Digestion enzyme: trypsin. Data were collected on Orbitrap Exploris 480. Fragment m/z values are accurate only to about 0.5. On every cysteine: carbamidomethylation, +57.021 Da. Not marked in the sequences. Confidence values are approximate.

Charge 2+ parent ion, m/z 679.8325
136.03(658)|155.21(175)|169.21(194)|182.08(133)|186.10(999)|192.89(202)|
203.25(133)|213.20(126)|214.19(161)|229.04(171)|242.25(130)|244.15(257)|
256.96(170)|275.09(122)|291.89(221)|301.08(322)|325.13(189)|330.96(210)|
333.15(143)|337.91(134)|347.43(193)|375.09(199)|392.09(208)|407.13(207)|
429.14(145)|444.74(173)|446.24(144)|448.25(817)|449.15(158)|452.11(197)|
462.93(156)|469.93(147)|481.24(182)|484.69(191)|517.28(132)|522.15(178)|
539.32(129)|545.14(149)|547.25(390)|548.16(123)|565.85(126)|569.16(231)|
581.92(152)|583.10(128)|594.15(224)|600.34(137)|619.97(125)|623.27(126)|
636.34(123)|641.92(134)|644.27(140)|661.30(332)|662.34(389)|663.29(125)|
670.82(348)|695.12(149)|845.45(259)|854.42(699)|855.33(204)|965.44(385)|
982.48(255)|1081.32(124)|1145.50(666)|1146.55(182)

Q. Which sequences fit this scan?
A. {"NVYQCFVFGPK": "99%"}

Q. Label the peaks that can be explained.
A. [(136.03, "Y immonium"), (186.10, "a2"), (214.19, "b2"), (244.15, "y2"), (301.08, "y3"), (448.25, "y4"), (449.15, "y4 isotope"), (547.25, "y5"), (548.16, "y5 isotope"), (670.82, "prec-H2O^2"), (854.42, "y7"), (855.33, "y7 isotope"), (965.44, "y8-NH3"), (982.48, "y8"), (1145.50, "y9"), (1146.55, "y9 isotope")]